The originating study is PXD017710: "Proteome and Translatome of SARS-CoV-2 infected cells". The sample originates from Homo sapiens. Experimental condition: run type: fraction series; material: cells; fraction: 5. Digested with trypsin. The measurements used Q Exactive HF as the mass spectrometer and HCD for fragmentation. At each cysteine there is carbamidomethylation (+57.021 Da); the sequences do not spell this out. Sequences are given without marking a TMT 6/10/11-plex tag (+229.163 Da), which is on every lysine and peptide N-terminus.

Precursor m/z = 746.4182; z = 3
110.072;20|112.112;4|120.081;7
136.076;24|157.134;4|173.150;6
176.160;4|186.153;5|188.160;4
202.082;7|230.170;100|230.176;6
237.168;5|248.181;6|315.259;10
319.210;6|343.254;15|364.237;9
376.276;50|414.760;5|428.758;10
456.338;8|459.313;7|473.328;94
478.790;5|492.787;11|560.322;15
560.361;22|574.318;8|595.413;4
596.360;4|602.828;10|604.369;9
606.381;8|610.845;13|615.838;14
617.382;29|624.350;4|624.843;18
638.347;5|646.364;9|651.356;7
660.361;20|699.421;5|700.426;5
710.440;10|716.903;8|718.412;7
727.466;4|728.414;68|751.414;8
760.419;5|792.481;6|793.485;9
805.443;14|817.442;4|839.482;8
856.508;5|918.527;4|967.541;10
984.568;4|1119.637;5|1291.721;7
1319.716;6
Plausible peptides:
* IIRDEQYTALSNMPK, very high
Modifications: only the fixed ones | Formula: C93[13C]8H167N23[15N]2O29S | Theoretical neutral mass: 2236.2291 Da | Matched intensity: 63% | Organism: Homo sapiens | Neutral mass: 2236.233 Da | Order taken from the database: R3-D4
Fragment matches: 376.28 y(1) | 473.33 y(2) | 237.17 y(2)++ | 604.37 y(3) | 718.41 y(4) | 805.44 y(5) | 918.53 y(6) | 343.25 b(1) | 456.34 b(2) | 727.47 b(4) | 364.24 b(4)++ | 856.51 b(5) | 428.76 b(5)++ | 984.57 b(6) | 492.79 b(6)++ | 574.32 b(7)++ | 624.84 b(8)++ | 1319.72 b(9) | 660.36 b(9)++ | 716.90 b(10)++ | 760.42 b(11)++ | 817.44 b(12)++ | 595.41 b(3)-NH3 | 710.44 b(4)-NH3 | 839.48 b(5)-NH3 | 967.54 b(6)-NH3 | 615.84 b(8)-H2O++ | 651.36 b(9)-H2O++ | 751.41 b(11)-H2O++ | 315.26 a(1) | 1291.72 a(9) | 202.08 SN internal | 136.08 Imm-Y | 230.17 cleaved tag